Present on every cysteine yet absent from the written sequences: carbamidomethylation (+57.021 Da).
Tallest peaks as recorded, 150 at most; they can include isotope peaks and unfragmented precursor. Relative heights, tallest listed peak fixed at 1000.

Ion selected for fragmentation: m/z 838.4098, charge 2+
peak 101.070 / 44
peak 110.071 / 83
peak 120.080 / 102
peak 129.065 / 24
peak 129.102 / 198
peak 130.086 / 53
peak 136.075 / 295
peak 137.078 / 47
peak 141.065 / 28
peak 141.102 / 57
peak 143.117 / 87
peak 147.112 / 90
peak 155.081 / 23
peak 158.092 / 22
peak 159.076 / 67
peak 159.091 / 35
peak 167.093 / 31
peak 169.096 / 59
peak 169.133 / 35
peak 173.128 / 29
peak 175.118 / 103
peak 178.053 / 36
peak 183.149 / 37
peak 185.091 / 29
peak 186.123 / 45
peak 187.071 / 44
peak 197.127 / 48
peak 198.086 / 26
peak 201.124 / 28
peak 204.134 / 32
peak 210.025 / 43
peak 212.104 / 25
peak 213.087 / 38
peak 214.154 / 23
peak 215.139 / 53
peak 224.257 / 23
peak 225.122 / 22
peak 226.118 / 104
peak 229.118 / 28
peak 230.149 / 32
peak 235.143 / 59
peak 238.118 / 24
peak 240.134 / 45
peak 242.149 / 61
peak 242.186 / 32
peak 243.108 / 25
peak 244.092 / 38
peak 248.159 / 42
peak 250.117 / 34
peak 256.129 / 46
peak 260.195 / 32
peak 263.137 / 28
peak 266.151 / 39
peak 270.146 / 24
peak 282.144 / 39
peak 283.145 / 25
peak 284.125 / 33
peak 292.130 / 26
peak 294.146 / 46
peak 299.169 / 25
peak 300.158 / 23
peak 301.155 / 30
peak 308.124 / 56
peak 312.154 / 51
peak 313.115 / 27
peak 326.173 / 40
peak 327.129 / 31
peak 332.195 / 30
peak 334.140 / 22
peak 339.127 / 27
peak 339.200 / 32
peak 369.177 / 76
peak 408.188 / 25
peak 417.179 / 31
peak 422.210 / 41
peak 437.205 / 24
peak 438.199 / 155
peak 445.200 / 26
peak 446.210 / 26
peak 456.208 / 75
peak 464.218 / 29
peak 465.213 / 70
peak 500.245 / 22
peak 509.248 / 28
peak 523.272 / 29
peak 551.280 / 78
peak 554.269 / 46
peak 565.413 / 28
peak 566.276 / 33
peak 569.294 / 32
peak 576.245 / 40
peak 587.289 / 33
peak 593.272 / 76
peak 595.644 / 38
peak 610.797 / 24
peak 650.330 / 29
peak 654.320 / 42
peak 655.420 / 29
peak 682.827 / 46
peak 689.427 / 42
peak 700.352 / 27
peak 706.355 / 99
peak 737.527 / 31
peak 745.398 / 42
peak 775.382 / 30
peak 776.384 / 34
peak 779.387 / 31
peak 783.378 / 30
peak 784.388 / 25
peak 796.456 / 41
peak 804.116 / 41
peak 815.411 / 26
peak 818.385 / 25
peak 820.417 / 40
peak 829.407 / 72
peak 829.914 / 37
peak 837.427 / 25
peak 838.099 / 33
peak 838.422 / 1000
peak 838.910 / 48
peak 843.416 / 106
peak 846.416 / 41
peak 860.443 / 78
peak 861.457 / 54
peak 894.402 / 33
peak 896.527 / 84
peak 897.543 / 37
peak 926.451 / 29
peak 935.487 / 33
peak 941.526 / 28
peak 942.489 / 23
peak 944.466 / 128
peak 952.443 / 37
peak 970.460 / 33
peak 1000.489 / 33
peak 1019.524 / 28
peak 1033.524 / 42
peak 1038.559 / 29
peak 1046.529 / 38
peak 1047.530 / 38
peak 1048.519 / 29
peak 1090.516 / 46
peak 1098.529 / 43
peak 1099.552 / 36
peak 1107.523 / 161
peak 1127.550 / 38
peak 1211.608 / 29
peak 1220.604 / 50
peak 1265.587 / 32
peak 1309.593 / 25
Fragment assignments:
136.08  imm. Y
129.10  y1-H2O
1107.52  y9
438.20  b5-H2O
944.47  y8
843.42  y7
706.36  y6
147.11  y1
110.07  imm. H
551.28  b6-H2O
369.18  b4
593.27  y5
456.21  b5
829.41  prec-H2O(2+)
465.21  y4
242.15  internal LQ
130.09  y1-NH3
312.15  b3
1220.60  y10
137.08  imm. Y+i
554.27  y9(2+)
682.83  y12(2+)
294.15  b3-H2O
1090.52  y9-NH3
101.07  imm. Q
654.32  y11(2+)
248.16  y2
422.21  y7(2+)
576.25  y5-NH3
952.44  b9-H2O
829.91  prec-H2O(2+)+i
970.46  b9
230.15  y2-H2O
569.29  b6
173.13  internal SL-CO
1211.61  b11
464.22  y8-NH3(2+)
926.45  y8-H2O
201.12  internal SL
408.19  y3
299.17  internal LQG
610.80  y10(2+)
214.15  internal LQ-CO
ID: [-17.0265]-QSLGSLYTHLQGCTK (99%)
PTMs: cyclisation to pyroglutamate on the N-terminus; Chemical formula: C72H114N20O24S; Precursor mass error: +0.9 ppm; Intensity explained: 36%; Bonds covered: 12 of 14; Source protein: Envoplakin (Evpl, Q9D952); Residues: 223-237; Order taken from the database: Q1-L3

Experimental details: The analysed material came from Mus musculus. Sample details: material: keratinocytes; genotype: Cre-inducible TurboID-MAP3K1 transgenic. Digested with trypsin. Data were collected with HCD fragmentation on Orbitrap Eclipse.